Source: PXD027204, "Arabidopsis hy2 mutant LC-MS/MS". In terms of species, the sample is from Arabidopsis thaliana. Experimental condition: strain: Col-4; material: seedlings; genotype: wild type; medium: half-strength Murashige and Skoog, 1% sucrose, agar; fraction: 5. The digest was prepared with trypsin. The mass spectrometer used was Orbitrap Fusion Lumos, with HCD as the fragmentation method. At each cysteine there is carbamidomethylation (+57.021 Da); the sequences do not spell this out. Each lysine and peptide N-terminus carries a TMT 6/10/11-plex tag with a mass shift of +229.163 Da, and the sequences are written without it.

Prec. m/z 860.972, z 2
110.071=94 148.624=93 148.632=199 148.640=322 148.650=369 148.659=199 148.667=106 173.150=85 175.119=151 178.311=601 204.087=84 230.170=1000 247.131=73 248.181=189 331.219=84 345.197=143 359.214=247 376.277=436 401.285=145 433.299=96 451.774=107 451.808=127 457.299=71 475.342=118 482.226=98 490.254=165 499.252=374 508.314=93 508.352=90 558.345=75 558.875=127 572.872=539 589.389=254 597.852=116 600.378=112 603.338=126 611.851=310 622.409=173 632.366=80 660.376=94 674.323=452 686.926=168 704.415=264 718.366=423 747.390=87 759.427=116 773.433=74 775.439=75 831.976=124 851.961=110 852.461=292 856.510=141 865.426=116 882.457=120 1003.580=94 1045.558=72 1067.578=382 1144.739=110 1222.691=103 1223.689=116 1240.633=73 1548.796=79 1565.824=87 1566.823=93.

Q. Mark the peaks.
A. 230.170 is tag ion; 718.366 is b4; 499.252 is y5; 611.851 is b6 2+; 852.461 is p-NH3 2+; 359.214 is b1; 490.254 is b2; 856.510 is y6; 603.338 is b3; 1223.689 is b6 13C; 759.427 is b9 2+; 851.961 is p-H2O 2+; 1222.691 is b6; 482.226 is y5-NH3; 1003.580 is y7; 660.376 is b7 2+; 331.219 is a1

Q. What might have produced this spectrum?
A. EMIDFKPPTAN, 0.99